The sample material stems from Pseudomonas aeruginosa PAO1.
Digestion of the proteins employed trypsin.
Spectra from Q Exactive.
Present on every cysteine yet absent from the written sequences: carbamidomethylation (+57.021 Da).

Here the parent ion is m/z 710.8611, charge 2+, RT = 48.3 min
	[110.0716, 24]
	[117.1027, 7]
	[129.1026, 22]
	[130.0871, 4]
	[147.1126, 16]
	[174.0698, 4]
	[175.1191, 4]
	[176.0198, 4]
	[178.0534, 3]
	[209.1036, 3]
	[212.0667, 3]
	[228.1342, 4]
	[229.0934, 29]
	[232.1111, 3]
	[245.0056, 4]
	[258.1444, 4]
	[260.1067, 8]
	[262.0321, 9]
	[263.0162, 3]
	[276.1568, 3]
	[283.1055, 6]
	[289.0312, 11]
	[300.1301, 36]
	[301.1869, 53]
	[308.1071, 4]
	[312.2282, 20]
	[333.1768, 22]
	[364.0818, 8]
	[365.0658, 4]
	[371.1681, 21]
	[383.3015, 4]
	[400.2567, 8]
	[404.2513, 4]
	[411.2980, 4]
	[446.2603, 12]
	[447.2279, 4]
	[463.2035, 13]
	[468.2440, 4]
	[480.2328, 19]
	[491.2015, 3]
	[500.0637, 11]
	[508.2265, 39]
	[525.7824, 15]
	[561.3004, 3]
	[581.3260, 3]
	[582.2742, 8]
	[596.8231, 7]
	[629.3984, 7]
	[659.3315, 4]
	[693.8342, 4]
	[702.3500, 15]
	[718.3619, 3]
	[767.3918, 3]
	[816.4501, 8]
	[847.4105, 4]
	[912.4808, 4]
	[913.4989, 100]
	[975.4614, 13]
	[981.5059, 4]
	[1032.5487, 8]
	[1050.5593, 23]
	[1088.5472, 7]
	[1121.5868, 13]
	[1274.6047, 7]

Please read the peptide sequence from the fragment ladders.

For the precursor at m/z 710.8611 in charge state 2+, the neutral mass is 1419.708 Da.

Starting from water plus a proton (19.018), the y series reads from the C-terminus:
y1 147.1126: +128.0948 = K
y2 276.1568: +129.0442 = E
y3 333.1768: +57.0200 = G
y4 446.2603: +113.0835 = L/I
y? 816.4501: +370.1898 = a stretch of undetermined residues
y? 913.4989: +97.0488 = P
y? 1050.5593: +137.0604 = H
y? 1121.5868: +71.0275 = A
Last y ion to MH+: 299.13 = a stretch of undetermined residues

b series, read from the N-terminus, starting from a proton (1.007):
b2 229.0934: +228.0861 = a gap that fits M + P, or N + N (order open)
b3 300.1301: +71.0367 = A
b4 371.1681: +71.0380 = A
b5 508.2265: +137.0584 = H
b7 718.3619: +210.1354 = a gap that fits L/I + P (order open)
b8 847.4105: +129.0486 = E
b9 975.4614: +128.0509 = Q
b10 1088.5472: +113.0858 = L/I
b12 1274.6047: +186.0575 = a gap that fits A + D, or E + G (order open)
Interval from the last b ion to the full peptide (MH+ less H2O): 128.10 = K

Between the cleavages of b 718.3619 and y 816.4501, by the precursor mass: 113.09 = L/I

The steps fix [gap 228.0861]AAHPLEQLGEK, where a mass stands for residues that they leave open. L is written for L/I.

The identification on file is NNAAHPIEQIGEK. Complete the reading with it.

The gap of 228.0861 is NN, calculated 228.086.
Total: 1419.711 Da calculated, 1419.708 Da from the precursor.

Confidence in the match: 99%
Fragment annotation: [(913.4989, "y8"), (508.2265, "b5"), (300.1301, "b3"), (229.0934, "b2"), (110.0716, "imm. H"), (1050.5593, "y9"), (129.1026, "y1-H2O"), (333.1768, "y3"), (371.1681, "b4"), (480.2328, "a5"), (147.1126, "y1"), (525.7824, "y9 2+"), (702.3500, "prec-NH3 2+"), (1121.5868, "y10"), (975.4614, "b9"), (446.2603, "y4"), (1032.5487, "y9-H2O"), (816.4501, "y7"), (1274.6047, "b12"), (1088.5472, "b10"), (596.8231, "y11 2+"), (283.1055, "b3-NH3"), (847.4105, "b8"), (130.0871, "y1-NH3"), (468.2440, "int. PIEQ"), (258.1444, "y2-H2O"), (276.1568, "y2"), (209.1036, "int. AH"), (491.2015, "b5-NH3"), (581.3260, "int. PIEQI"), (561.3004, "y10 2+"), (212.0667, "b2-NH3"), (718.3619, "b7")]